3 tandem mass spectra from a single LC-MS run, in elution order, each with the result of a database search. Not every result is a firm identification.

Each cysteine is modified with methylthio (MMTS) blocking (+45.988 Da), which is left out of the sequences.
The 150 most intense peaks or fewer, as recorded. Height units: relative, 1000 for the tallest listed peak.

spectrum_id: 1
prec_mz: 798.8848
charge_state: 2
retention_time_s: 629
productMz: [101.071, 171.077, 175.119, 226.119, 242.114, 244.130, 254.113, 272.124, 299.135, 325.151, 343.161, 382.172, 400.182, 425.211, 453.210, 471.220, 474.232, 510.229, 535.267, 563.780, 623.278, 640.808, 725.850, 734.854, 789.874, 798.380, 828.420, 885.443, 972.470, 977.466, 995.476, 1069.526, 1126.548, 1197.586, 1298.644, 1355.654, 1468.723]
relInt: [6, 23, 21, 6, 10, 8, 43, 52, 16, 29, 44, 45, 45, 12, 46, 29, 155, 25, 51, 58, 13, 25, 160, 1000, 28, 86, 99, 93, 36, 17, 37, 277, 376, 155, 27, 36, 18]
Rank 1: none found
Observed mass: 1595.755 Da

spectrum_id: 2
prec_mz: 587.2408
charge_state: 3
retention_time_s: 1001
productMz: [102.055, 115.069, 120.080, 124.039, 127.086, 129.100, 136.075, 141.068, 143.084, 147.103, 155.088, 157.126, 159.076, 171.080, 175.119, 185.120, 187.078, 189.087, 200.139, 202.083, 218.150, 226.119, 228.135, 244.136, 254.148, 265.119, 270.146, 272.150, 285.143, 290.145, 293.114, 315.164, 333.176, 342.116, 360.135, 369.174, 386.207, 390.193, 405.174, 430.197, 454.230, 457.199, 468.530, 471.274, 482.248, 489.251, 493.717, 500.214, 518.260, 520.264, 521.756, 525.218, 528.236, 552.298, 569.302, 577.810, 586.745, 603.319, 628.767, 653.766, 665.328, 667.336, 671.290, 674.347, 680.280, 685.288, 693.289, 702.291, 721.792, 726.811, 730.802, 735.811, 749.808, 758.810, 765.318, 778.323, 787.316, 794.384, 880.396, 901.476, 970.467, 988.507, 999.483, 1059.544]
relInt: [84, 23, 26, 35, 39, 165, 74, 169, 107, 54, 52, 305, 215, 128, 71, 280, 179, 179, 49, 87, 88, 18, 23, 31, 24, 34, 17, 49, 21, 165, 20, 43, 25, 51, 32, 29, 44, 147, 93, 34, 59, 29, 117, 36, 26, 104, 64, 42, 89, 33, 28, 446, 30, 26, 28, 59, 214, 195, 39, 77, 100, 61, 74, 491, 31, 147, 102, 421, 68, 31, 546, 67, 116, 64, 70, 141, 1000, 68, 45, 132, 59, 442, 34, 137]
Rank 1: none found
Observed mass: 1758.701 Da

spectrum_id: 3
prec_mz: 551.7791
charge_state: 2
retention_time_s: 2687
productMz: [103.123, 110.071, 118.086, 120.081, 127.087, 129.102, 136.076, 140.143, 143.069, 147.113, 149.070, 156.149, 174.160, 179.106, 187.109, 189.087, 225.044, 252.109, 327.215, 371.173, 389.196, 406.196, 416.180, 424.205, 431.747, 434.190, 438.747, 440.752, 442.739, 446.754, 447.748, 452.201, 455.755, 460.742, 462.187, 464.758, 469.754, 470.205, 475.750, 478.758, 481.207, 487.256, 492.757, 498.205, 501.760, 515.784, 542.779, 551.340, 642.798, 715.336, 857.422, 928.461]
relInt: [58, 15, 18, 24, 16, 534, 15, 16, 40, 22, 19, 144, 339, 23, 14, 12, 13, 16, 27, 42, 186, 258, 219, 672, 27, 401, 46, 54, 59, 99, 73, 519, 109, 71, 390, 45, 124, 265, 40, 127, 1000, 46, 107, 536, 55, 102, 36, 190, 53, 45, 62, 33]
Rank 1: no confident match
Observed mass: 1101.544 Da

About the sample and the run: The sample analysed here came from Saccharomyces cerevisiae. Protease: trypsin. These spectra were measured on Q Exactive.